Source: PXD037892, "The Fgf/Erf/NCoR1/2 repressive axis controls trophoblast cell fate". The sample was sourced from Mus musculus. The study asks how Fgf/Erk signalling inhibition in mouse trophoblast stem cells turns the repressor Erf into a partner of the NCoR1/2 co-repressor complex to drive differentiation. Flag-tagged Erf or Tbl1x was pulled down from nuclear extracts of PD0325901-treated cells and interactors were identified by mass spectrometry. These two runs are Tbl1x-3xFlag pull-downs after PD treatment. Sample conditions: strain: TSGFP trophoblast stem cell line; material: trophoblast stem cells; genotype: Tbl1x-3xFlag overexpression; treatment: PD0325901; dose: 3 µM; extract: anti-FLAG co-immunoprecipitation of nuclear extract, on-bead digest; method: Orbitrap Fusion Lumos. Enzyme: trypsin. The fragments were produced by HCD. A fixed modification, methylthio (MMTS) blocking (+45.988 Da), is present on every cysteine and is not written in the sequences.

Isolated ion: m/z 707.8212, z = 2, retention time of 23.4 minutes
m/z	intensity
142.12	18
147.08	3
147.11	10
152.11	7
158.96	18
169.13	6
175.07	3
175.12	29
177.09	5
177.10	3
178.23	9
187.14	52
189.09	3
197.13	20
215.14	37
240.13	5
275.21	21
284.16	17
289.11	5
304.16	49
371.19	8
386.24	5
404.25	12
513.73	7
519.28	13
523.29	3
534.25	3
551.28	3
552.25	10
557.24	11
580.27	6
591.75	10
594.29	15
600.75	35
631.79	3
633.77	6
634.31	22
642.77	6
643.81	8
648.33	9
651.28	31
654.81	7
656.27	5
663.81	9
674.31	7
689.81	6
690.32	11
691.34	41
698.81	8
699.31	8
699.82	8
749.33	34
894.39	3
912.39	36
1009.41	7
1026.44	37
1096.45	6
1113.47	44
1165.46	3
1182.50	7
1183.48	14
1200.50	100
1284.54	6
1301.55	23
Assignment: LTSSNYDDDEKK 99%
Modified residues: none
Elemental formula: C58H91N15O26
Theoretical neutral mass: 1413.6260 Da
Precursor error: +1.3 ppm
Share of listed intensity explained: 68%
Bond coverage: 11 of 11
Interpreted peaks: 147.11 is y_1; 275.21 is y_2; 404.25 is y_3; 519.28 is y_4; 634.31 is y_5; 749.33 is y_6; 912.39 is y_7; 1026.44 is y_8; 513.73 is y_8++; 1113.47 is y_9; 557.24 is y_9++; 1200.50 is y_10; 600.75 is y_10++; 1301.55 is y_11; 651.28 is y_11++; 215.14 is b_2; 386.24 is y_3-H2O; 894.39 is y_7-H2O; 1009.41 is y_8-NH3; 1096.45 is y_9-NH3; 1182.50 is y_10-H2O; 1183.48 is y_10-NH3; 591.75 is y_10-H2O++; 642.77 is y_11-NH3++; 197.13 is b_2-H2O; 284.16 is b_3-H2O; 371.19 is b_4-H2O; 187.14 is a_2; 698.81 is parent-H2O++; 147.08 is SS-CO internal; 175.07 is SS internal; 189.09 is TS internal; 289.11 is SSN internal; 699.31 is parent-H2O++ M+1; 699.82 is parent-H2O++ M+2